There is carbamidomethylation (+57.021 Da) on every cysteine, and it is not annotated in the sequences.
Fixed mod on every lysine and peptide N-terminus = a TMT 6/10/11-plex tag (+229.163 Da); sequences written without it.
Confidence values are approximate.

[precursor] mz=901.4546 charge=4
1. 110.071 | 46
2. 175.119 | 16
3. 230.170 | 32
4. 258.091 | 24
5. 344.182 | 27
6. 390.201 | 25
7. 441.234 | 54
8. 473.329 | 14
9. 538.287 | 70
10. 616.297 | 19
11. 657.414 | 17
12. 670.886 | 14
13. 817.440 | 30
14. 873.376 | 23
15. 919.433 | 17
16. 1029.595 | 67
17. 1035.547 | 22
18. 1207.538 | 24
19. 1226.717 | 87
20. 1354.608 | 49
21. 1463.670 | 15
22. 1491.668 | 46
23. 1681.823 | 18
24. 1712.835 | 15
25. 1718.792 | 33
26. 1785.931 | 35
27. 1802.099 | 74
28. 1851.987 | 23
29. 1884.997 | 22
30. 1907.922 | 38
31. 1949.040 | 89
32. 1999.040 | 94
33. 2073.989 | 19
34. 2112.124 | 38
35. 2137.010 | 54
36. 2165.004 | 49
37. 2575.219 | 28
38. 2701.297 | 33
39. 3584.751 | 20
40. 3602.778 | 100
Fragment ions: y1 +R 175.119 | y9 1226.717 | y14 1785.931 | y15 +V 1884.997 | y16 +N 1999.040 | y17 +I 2112.124 | b9 919.433 | b12 +SSN 1207.538 | b13 +F 1354.608 | b14 +H 1491.668 | b16 +IN 1718.792 | a14 1463.670 | prec 3602.778 | Imm-H 110.071 | intact tag 230.170
Best match: EASSGGGGSSSNFHINVEESVDGQVVSSHKR (prob. 0.90)
PTMs: only the fixed ones; Molecular formula: C144[13C]8H242N44[15N]2O55; Error: +3.6 ppm; Share of listed intensity explained: 43%; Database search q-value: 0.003; Protein match: Keratin, type I cytoskeletal 15 (KRT15, P19012); Taxon: Homo sapiens

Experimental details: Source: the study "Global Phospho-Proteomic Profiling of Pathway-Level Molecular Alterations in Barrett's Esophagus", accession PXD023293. The sample originates from Homo sapiens. Conditions of this sample: material: esophageal biopsy; multiplexed: Barrett's esophagus, paired adjacent normal and non-Barrett's control biopsies. The protein sample was treated with trypsin for digestion. These spectra were measured on Q Exactive HF-X. The peak lists were processed by MaxQuant, which moves fragments of known charge to their 1+ m/z.